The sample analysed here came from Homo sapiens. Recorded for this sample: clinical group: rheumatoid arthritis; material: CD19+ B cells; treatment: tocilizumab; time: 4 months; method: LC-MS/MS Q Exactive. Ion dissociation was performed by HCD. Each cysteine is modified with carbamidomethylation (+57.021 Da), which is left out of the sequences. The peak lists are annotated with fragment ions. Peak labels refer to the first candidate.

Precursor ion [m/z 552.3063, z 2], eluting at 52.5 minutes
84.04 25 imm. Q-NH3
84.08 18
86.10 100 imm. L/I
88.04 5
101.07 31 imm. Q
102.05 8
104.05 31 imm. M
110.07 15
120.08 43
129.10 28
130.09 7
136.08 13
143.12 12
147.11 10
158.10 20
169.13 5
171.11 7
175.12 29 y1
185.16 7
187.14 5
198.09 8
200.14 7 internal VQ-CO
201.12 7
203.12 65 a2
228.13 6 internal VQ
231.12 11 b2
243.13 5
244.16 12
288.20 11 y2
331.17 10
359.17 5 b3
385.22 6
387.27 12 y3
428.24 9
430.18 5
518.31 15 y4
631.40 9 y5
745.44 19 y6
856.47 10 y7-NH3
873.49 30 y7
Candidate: MVQNLMVLR [99%]
Mods: none | Calculated monoisotopic mass: 1102.5991 Da | Precursor error: -1.0 ppm | Share of listed intensity explained: 61% | Cleavages seen: 7 of 8 | Organism: Homo sapiens | Order not shown by the fragments: M1-V2